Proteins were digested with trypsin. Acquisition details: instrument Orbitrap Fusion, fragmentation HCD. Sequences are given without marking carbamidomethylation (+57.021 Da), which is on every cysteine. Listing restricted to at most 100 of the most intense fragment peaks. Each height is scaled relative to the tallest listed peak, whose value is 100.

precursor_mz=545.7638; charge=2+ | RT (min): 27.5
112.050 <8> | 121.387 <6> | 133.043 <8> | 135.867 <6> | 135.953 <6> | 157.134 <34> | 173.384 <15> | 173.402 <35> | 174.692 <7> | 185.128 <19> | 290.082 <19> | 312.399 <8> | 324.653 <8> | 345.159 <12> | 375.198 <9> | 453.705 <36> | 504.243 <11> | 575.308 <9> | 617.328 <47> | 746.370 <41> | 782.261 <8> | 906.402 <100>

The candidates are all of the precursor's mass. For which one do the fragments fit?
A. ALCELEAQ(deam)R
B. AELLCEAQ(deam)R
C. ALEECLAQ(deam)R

Best fit: A
Matching the b and y ions to the spectrum gives 8 for A, 2 for B and 4 for C.

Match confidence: strong
Matched peaks: 133.043 immonium C(cam) | 157.134 a2 | 185.128 b2 | 290.082 int. CE | 345.159 b3 | 375.198 y3 | 453.705 y7(2+) | 504.243 y4 | 617.328 y5 | 746.370 y6 | 906.402 y7